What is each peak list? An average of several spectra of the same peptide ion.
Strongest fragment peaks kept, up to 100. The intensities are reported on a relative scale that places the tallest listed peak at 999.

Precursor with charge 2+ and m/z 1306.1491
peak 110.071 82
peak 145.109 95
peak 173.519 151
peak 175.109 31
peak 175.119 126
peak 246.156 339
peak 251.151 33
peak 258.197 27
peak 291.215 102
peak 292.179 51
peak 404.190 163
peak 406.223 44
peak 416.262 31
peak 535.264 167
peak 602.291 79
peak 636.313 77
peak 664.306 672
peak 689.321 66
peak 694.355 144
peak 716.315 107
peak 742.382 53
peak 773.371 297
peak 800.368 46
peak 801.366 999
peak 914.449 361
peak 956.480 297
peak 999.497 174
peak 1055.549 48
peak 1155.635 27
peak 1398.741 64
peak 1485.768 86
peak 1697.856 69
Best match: (itraq4)-FNEEHIPDSPFVVPVASPSGDAR
Probability correct: 0.99
Monoisotopic mass: 2610.2836 Da; Explained intensity: 79%; Order not fixed by the main ion series: P7-D8, P10-V12, P14-A16, P18-D21
Annotation:
immonium H	110.07
tag ion	145.11
y1	175.12
y2	246.16
int(HI)	251.15
b1	292.18
b2	406.22
b3	535.26
y6	602.29
a4	636.31
b4	664.31
y7	689.32
a5	773.37
b5	801.37
b6	914.45
y10	956.48
y11	1055.55
y14	1398.74
y15	1485.77
y17	1697.86

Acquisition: Sample source (organism): Plasmodium falciparum. Fragmentation technique: HCD.